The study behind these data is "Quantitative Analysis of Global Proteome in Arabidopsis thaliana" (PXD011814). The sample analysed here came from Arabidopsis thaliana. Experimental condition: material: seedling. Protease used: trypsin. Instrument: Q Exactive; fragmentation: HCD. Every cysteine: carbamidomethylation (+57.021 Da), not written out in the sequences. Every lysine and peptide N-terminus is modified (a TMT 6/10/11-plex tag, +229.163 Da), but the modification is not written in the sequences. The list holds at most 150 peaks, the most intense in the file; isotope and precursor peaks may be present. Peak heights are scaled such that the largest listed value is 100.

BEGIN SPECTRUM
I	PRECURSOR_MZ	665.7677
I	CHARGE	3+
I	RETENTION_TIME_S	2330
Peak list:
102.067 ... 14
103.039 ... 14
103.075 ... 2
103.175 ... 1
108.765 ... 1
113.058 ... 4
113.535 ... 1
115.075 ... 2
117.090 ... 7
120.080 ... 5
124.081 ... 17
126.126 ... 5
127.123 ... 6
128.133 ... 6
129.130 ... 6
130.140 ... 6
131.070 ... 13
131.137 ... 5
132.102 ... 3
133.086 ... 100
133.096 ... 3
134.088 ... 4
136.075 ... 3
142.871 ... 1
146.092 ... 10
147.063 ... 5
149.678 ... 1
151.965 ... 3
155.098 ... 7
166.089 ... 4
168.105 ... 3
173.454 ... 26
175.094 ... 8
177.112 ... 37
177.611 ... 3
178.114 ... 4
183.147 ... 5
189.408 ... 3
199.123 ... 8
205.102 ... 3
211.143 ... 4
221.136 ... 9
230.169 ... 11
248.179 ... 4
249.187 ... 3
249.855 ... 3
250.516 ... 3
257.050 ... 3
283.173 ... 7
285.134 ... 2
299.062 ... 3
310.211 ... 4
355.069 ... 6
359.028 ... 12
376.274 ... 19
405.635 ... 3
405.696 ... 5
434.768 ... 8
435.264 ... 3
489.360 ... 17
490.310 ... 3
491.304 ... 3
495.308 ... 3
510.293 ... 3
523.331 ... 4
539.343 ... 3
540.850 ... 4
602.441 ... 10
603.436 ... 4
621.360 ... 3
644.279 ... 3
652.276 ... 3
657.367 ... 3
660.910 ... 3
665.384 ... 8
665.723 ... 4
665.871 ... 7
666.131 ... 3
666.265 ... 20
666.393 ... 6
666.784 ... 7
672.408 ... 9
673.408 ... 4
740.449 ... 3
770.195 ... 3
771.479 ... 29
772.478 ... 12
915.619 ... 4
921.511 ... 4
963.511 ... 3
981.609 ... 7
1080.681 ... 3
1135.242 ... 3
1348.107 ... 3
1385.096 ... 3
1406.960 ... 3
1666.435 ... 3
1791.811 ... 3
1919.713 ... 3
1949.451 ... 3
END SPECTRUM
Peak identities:
376.274	y1 +K
489.360	y2 +I
602.441	y3 +L
672.408	b4
771.479	b5 +V
981.609	b7 +PL
1080.681	b8 +V
230.169	intact tag
126.126	tag reporter
127.123	tag reporter
128.133	tag reporter
129.130	tag reporter
130.140	tag reporter
131.137	tag reporter
673.408	b4 isotope
772.478	b5 isotope
Call: VTELVPLVAEILIK
Confidence in the match: 99%
Molecular formula: C89[13C]8H169N17[15N]2O24
Precursor mass error: +0.8 ppm
Explained intensity: 22%
Backbone bonds with an ion: 7 of 13
Neutral mass: 1994.281 Da
Order not fixed by the main ion series: V1-L4, P6-L7, A9-I11